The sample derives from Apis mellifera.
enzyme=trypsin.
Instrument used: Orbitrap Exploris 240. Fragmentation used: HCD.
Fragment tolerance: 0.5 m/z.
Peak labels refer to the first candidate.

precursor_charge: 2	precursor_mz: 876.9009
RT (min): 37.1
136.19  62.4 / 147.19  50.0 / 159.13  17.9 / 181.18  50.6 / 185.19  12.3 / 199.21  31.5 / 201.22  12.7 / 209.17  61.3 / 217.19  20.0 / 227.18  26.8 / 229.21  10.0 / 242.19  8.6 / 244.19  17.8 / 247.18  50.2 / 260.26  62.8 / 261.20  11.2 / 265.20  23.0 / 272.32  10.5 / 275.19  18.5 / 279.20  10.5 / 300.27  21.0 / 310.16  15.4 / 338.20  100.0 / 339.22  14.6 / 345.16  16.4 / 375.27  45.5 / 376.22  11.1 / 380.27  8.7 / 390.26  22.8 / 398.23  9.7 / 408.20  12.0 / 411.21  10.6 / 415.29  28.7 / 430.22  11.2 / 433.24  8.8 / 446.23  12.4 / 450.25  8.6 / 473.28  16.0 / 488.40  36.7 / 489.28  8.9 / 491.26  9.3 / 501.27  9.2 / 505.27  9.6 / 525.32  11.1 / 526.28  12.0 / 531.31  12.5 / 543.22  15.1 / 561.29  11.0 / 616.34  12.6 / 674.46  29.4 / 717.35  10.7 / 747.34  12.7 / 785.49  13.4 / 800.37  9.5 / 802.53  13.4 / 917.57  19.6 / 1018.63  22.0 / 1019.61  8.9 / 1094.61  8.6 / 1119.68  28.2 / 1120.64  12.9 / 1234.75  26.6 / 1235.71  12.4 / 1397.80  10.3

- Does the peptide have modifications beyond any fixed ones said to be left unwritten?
  None.

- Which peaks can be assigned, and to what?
  147.19 (y_1 +K), 260.26 (y_2 +I), 375.27 (y_3 +D), 488.40 (y_4 +L), 674.46 (y_5 +W), 802.53 (y_6 +Q), 917.57 (y_7 +D), 1018.63 (y_8 +T), 1119.68 (y_9 +T), 1234.75 (y_10 +D), 1397.80 (y_11 +Y), 227.18 (b_2 +EP), 242.19 (y_2-H2O), 785.49 (y_6-NH3), 209.17 (b_2-H2O), 338.20 (b_3-H2O), 501.27 (b_4-H2O), 616.34 (b_5-H2O), 717.35 (b_6-H2O), 199.21 (a_2), 491.26 (a_4), 136.19 (immonium Y), 159.13 (immonium W), 376.22 (y_3 M+1), 489.28 (y_4 M+1), 1019.61 (y_8 M+1), 1120.64 (y_9 M+1), 1235.71 (y_10 M+1)

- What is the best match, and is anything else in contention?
  EPEYDTTDQWLDIK
Conf.: 0.99
Could also be: none found

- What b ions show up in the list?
  b2.

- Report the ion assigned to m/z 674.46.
  m/z 674.46 = y_5; the last 5 residues (WLDIK), charge 1+.